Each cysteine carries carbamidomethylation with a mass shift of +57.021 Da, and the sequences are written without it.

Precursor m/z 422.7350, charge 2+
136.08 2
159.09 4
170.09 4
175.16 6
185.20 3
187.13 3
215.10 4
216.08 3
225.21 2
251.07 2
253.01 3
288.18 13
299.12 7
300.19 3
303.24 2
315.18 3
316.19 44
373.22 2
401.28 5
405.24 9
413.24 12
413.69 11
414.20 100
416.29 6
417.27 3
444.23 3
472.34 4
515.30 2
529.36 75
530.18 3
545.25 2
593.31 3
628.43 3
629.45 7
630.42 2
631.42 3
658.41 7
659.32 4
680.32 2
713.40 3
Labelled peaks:
m/z 175.16: y1
m/z 288.18: y2 or a2
m/z 316.19: b2
m/z 373.22: b3
m/z 401.28: y3
m/z 414.20: parent-18^2
m/z 444.23: b4
m/z 472.34: y4
m/z 529.36: y5
m/z 530.18: y5+i
m/z 658.41: y6
m/z 659.32: y6+i
Proposed sequence: WEGALLR
Reliability: very high
Formula: C39H61N11O10
Calculated mass: 843.4603 Da
Intensity explained: 70%
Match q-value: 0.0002
Neutral mass: 843.455 Da
Order not fixed by the main ion series: none

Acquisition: Sample origin: Prymnesium parvum. Experimental condition: strain: 12B1; material: lyophilized cell pellet; extract: tryptic peptides (urea/SDS lysate). Proteins were cut into peptides with trypsin. Fragmentation by CID; spectra measured on Orbitrap Fusion. Low-resolution MS/MS; allow 0.5 m/z on fragment masses.